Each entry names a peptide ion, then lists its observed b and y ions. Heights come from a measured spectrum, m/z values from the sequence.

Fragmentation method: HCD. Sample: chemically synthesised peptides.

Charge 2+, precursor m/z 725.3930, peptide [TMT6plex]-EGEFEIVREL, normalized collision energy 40
821.388|100 b5
545.277|45 b3
692.345|36 b4
934.472|31 b6
359.213|22 b1
629.398|18 y5
1091.573|17 y9
595.324|14 b8++
516.314|13 y4
905.509|13 y7
417.246|10 y3
416.234|7 b2
1033.540|6 b7
1034.552|5 y8
132.102|4 y1
758.441|4 y6
659.846|3 b9++
261.145|1 y2

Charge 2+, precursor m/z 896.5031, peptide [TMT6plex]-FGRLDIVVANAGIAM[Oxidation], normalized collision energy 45
166.053|100 y1
237.090|76 y2
818.472|76 b5
515.816|73 b7++
565.350|64 b8++
657.890|62 b10++
600.869|49 b9++
377.239|18 b1
590.361|18 b3
1030.625|18 b7
931.556|16 b6
434.260|9 b2
1129.693|9 b8
693.409|7 b11++
703.445|7 b4
1200.730|7 b9
721.919|4 b12++
1314.773|4 b10
1442.832|2 b12

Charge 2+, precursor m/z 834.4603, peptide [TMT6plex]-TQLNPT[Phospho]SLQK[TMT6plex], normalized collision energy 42
459.276|100 b2
686.403|79 b4
331.218|60 b1
376.276|55 y1
572.361|43 b3
504.334|34 y2
704.450|27 y4
617.418|16 y3

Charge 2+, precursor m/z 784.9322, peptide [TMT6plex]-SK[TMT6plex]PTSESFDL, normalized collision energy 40
544.821|100 b6++
588.337|59 b7++
719.385|46 b9++
480.300|30 b5++
674.460|24 b2
317.202|22 b1
247.129|14 y2
1088.635|13 b6
132.102|10 y1
661.871|9 b8++
895.404|5 y8
1175.667|5 b7
872.561|4 b4
959.593|3 b5

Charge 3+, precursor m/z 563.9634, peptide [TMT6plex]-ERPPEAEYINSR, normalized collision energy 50
175.119|100 y1
519.775|74 b7++
359.213|53 b1
652.341|50 y5
419.735|42 b5++
852.421|34 y7
489.278|29 y4
1038.542|26 b7
262.151|24 y2
376.194|24 y3
455.253|24 b6++
1078.516|21 y9
781.384|16 y6
515.314|13 b2
981.464|13 y8
1175.569|13 y10
838.462|11 b5
601.306|8 b8++
909.499|8 b6
258.161|5 b2++
391.196|5 y6++
588.288|5 y10++
306.687|3 b3++
355.213|3 b4++

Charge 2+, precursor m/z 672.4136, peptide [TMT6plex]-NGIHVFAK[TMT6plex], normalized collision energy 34
594.381|100 y3
514.319|92 b3
376.276|69 y1
651.378|68 b4
401.235|66 b2
447.313|54 y2
693.450|44 y4
830.509|36 y5
750.446|35 b5
344.213|34 b1
897.514|13 b6
1000.614|6 y7
326.192|4 b4++
415.758|4 y5++
968.552|4 b7

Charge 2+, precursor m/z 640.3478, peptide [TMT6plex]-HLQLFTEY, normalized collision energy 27
721.456|100 b4
549.811|91 b7++
361.232|69 b4++
868.524|61 b5
434.766|58 b5++
608.372|56 b3
485.290|37 b6++
969.572|19 b6
412.171|15 y3
182.081|12 y1
1098.615|9 b7
311.124|8 y2
559.240|8 y4

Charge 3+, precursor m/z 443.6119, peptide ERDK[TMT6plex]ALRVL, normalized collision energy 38
522.342|100 y7++
464.829|65 y6++
571.393|59 y5
132.102|48 y1
415.240|48 b5++
471.782|48 b6++
387.271|41 y3
500.355|31 y4
401.178|26 b3
231.170|24 y2
379.722|19 b4++
286.151|17 b2

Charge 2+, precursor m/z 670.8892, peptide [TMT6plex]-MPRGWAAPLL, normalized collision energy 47
361.211|100 b1
464.755|35 b6++
245.186|31 y2
429.236|21 b5++
500.273|19 b7++
342.239|17 y3
928.502|17 b6
614.365|12 b3
857.465|11 b5
999.540|10 b7
548.800|9 b8++
132.102|8 y1
980.568|5 y9
605.342|1 b9++

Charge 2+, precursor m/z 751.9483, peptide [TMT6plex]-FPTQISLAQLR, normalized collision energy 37
1126.658|100 y10
377.239|81 b1
175.119|28 y1
703.398|18 b4
687.415|16 y6
903.514|12 b6
800.499|11 y7
1029.605|9 y9
816.482|8 b5
928.557|8 y8
1087.635|8 b8
487.299|6 y4
575.339|6 b3
600.383|5 y5
1016.598|5 b7
1215.693|5 b9
1328.778|5 b10
288.203|4 y2
416.262|3 y3
474.291|2 b2
563.833|2 y10++

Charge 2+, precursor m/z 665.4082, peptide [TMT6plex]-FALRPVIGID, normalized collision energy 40
542.347|100 b8++
448.276|70 b2
377.239|49 b1
561.360|49 b3
953.578|34 y9
598.889|25 b9++
457.295|21 b6++
1083.688|19 b8
247.129|18 y2
613.356|16 y6
513.837|12 b7++
417.234|10 y4
717.461|10 b4
882.541|10 y8
407.760|9 b5++
769.457|9 y7
304.150|6 y3
134.045|4 y1
913.582|4 b6
1026.666|3 b7

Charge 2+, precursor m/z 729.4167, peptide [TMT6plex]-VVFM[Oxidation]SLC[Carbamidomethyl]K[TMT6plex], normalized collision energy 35
329.239|100 b1
428.307|67 b2
536.306|31 y2
575.375|30 b3
736.422|28 y4
376.276|24 y1
649.390|18 y3
722.411|15 b4
1030.526|6 y6
1129.595|6 y7
809.443|4 b5
883.458|4 y5
922.527|3 b6